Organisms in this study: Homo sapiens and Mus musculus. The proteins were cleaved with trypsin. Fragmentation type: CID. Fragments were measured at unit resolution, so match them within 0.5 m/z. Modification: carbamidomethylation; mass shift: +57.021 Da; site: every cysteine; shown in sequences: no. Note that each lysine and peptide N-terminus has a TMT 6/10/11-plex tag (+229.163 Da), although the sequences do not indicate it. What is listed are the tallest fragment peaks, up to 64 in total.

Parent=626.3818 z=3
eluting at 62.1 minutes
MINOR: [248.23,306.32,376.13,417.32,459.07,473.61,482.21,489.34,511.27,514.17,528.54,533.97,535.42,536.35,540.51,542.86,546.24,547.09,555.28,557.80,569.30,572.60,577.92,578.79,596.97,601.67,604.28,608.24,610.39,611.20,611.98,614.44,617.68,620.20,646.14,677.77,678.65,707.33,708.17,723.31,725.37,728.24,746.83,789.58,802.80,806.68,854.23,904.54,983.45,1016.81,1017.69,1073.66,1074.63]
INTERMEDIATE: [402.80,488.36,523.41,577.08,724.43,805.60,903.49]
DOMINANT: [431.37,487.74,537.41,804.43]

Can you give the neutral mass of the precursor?
Take the m/z, subtract 1.00728, multiply what remains by 3, and you get 1876.124 Da.

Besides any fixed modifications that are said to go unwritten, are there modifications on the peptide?
No modifications to list.

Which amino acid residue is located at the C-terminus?
R, that is, arginine.

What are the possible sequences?
AAAAPLHLVPPQPLPR (prob. 99%)

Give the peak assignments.
y4 482.21
y5 610.39
y6 707.33
y7 804.43
y7++ 402.80
y8 903.49
b4 514.17
b6 724.43
b7++ 431.37
b8++ 487.74
b9 1073.66
b9++ 537.41
b13++ 746.83
b6 iso1 725.37
y7 iso1 805.60
y8 iso1 904.54
b9 iso1 1074.63

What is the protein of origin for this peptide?
Transcription termination factor 2 (Ttf2, Q5NC05, Mus musculus), residues 458 to 473.

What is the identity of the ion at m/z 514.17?
Assignment for m/z 514.17: b4, i.e. the first 4 residues (AAAA), charge 1+.

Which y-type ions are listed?
y4, y5, y6, y7 and y8.

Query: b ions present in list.
b4, b6, b7, b8, b9 and b13.